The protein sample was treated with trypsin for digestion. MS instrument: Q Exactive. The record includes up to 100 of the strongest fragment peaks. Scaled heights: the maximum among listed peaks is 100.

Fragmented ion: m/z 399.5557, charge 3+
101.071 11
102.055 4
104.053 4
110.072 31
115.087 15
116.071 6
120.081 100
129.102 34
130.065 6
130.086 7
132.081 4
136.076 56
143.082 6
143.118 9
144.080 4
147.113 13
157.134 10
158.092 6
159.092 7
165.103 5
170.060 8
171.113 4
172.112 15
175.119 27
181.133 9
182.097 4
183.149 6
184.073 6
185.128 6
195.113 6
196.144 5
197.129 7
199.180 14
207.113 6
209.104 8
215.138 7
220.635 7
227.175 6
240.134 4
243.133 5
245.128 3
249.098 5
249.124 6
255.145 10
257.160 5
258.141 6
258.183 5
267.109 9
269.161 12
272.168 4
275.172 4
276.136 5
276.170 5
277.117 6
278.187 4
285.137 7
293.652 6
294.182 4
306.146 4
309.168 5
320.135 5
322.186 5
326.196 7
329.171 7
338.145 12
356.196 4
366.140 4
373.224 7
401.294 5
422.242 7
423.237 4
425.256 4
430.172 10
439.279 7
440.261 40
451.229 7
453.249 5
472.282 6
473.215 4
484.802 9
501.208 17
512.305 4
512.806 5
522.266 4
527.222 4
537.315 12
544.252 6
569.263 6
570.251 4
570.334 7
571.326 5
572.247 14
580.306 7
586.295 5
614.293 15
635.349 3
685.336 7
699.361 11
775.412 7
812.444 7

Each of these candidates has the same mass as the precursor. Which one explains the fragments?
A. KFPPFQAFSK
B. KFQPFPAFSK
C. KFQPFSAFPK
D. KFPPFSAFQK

KFPPFSAFQK, labeled D. b and y ions that find a matching peak: 4 for A, 2 for B, 2 for C and 7 for D.

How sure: almost certain, 99%
Assigned peaks: 120.08 (imm(F)), 129.10 (y1-H2O), 147.11 (y1), 101.07 (imm(Q)), 130.09 (y1-NH3), 580.31 (y5), 422.24 (y3), 373.22 (b3), 775.41 (b7), 258.14 (y2-NH3), 453.25 (b4-NH3), 257.16 (y2-H2O), 276.17 (b2), 356.20 (b3-NH3), 275.17 (y2)